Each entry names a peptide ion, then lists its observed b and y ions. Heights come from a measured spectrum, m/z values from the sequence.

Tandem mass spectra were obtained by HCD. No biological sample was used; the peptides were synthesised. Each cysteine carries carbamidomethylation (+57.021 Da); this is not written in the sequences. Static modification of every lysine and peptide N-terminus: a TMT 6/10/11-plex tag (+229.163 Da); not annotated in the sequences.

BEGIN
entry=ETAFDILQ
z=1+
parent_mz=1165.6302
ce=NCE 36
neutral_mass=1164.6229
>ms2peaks
147.076 (1%) [y1]
359.213 (16%) [b1]
460.260 (17%) [b2]
531.298 (18%) [b3]
678.366 (10%) [b4]
793.393 (100%) [b5]
906.477 (11%) [b6]
1019.561 (3%) [b7]
END

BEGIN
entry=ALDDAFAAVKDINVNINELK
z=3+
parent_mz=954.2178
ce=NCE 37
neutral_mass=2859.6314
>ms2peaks
301.207 (52%) [b1]
376.276 (76%) [y1]
414.291 (25%) [b2]
489.360 (46%) [y2]
529.318 (63%) [b3]
618.402 (19%) [y3]
644.345 (80%) [b4]
715.382 (33%) [b5]
730.929 (22%) [b10²⁺]
732.445 (45%) [y4]
788.443 (100%) [b11²⁺]
844.985 (18%) [b12²⁺]
845.529 (25%) [y5]
862.451 (26%) [b6]
879.530 (12%) [y11²⁺]
902.006 (44%) [b13²⁺]
929.064 (8%) [y12²⁺]
933.488 (29%) [b7]
951.540 (18%) [b14²⁺]
959.572 (34%) [y6]
964.583 (7%) [y13²⁺]
1000.101 (9%) [y14²⁺]
1004.525 (23%) [b8]
1008.562 (24%) [b15²⁺]
1058.641 (13%) [y7]
1065.104 (6%) [b16²⁺]
1073.635 (5%) [y15²⁺]
1103.593 (16%) [b9]
1109.154 (12%) [y16²⁺]
1122.125 (6%) [b17²⁺]
1166.667 (10%) [y17²⁺]
1172.684 (20%) [y8]
1186.647 (9%) [b18²⁺]
1224.181 (3%) [y18²⁺]
1243.189 (3%) [b19²⁺]
1280.723 (3%) [y19²⁺]
1285.768 (14%) [y9]
1400.795 (8%) [y10]
1460.851 (2%) [b10]
1575.878 (2%) [b11]
END

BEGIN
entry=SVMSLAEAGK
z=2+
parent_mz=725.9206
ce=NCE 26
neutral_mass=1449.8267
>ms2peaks
317.202 (52%) [b1]
376.276 (23%) [y1]
416.271 (71%) [b2]
433.297 (59%) [y2]
504.334 (89%) [y3]
547.311 (67%) [b3]
633.377 (56%) [y4]
634.343 (54%) [b4]
704.414 (100%) [y5]
747.427 (65%) [b5]
817.498 (35%) [y6]
818.464 (55%) [b6]
904.530 (64%) [y7]
947.507 (63%) [b7]
1018.544 (35%) [b8]
1035.571 (57%) [y8]
1075.566 (11%) [b9]
1134.639 (26%) [y9]
END

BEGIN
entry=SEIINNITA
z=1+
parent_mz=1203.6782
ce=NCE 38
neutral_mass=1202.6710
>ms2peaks
317.202 (14%) [b1]
446.245 (100%) [b2]
559.329 (64%) [b3]
672.413 (25%) [b4]
786.456 (26%) [b5]
900.499 (22%) [b6]
1013.583 (3%) [b7]
END

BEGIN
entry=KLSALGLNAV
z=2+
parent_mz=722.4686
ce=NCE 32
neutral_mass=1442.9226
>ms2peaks
189.123 (3%) [y2]
303.166 (3%) [y3]
486.336 (16%) [b5²⁺]
514.847 (43%) [b6²⁺]
571.389 (43%) [b7²⁺]
587.428 (4%) [b1]
628.411 (100%) [b8²⁺]
663.929 (55%) [b9²⁺]
700.512 (2%) [b2]
787.544 (2%) [b3]
858.581 (5%) [b4]
971.665 (5%) [b5]
1028.687 (6%) [b6]
1141.771 (5%) [b7]
1255.814 (1%) [b8]
END

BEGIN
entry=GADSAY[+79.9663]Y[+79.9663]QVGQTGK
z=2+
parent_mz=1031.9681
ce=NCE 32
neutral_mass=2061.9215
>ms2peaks
287.192 (9%) [b1]
358.229 (18%) [b2]
376.276 (16%) [y1]
433.297 (32%) [y2]
473.256 (100%) [b3]
534.345 (31%) [y3]
560.288 (13%) [b4]
631.325 (15%) [b5]
662.403 (9%) [y4]
719.425 (53%) [y5]
818.493 (18%) [y6]
874.355 (9%) [b6]
946.552 (9%) [y7]
1117.384 (7%) [b7]
1189.582 (7%) [y8]
1245.443 (11%) [b8]
1344.511 (13%) [b9]
1401.533 (4%) [b10]
1432.611 (4%) [y9]
1503.648 (4%) [y10]
1529.591 (7%) [b11]
1590.680 (20%) [y11]
1705.707 (4%) [y12]
END

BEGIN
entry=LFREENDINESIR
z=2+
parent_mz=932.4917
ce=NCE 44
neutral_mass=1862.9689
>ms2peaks
175.119 (100%) [y1]
288.203 (13%) [y2]
343.254 (57%) [b1]
375.235 (39%) [y3]
490.323 (23%) [b2]
504.278 (6%) [y4]
509.780 (5%) [b6²⁺]
567.293 (53%) [b7²⁺]
618.321 (6%) [y5]
623.835 (4%) [b8²⁺]
646.424 (6%) [b3]
680.857 (12%) [b9²⁺]
731.405 (43%) [y6]
745.378 (3%) [b10²⁺]
775.466 (2%) [b4]
788.894 (1%) [b11²⁺]
845.436 (2%) [b12²⁺]
846.432 (4%) [y7]
904.509 (6%) [b5]
960.474 (4%) [y8]
1018.552 (4%) [b6]
1089.517 (3%) [y9]
1133.579 (16%) [b7]
1218.560 (2%) [y10]
END

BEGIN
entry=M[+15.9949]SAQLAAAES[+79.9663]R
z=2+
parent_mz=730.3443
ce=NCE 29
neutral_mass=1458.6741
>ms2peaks
175.119 (100%) [y1]
342.117 (28%) [y2]
377.206 (57%) [b1]
464.238 (20%) [b2]
535.275 (26%) [b3]
542.197 (24%) [y4]
613.234 (12%) [y5]
663.333 (49%) [b4]
776.417 (28%) [b5]
847.455 (38%) [b6]
918.492 (28%) [b7]
989.529 (31%) [b8]
1118.571 (25%) [b9]
END

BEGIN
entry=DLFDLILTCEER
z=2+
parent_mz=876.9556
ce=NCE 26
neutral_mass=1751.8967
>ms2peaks
175.119 (30%) [y1]
304.162 (37%) [y2]
345.197 (30%) [b1]
458.281 (22%) [b2]
593.235 (7%) [y4]
605.350 (15%) [b3]
694.282 (11%) [y5]
720.377 (100%) [b4]
807.367 (22%) [y6]
833.461 (26%) [b5]
920.451 (19%) [y7]
946.545 (37%) [b6]
1033.535 (89%) [y8]
1059.629 (22%) [b7]
1148.562 (19%) [y9]
1160.676 (7%) [b8]
1295.630 (22%) [y10]
1408.714 (19%) [y11]
1449.750 (22%) [b10]
1578.792 (19%) [b11]
END